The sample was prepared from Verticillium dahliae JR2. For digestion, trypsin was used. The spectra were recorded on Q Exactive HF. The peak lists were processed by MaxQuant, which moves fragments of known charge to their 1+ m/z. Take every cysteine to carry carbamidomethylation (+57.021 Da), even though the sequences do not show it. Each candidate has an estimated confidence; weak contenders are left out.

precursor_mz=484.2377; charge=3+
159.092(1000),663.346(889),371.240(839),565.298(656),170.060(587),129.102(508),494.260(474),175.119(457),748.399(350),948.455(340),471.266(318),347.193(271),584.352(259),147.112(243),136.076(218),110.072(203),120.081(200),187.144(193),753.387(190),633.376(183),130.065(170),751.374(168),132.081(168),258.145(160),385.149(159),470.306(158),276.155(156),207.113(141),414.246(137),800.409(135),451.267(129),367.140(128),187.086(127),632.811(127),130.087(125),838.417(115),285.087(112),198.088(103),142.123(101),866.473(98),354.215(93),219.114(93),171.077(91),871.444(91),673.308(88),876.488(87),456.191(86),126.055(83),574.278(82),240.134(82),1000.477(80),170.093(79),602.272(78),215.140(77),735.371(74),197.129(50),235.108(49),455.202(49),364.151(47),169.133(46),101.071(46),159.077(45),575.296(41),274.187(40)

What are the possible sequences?
WDDGTKDYVPVR
Confidence: 0.99

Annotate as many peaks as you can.
136.076  Imm-Y
159.092  Imm-W
175.119  y1
274.187  y2
354.215  y3-NH3
371.240  y3
470.306  y4
575.296  y10^2
632.811  y11^2
633.376  y5
748.399  y6
876.488  y7

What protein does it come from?
Acyl-CoA desaturase (VDGE_08975, A0A2J8FCU2), residues 14 to 25 (other genes whose proteins hold it: 1).

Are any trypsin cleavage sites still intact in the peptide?
Cleavage was missed after K6, for a total of 1.

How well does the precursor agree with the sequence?
Theoretical m/z = 484.2369, thus error = +1.7 ppm.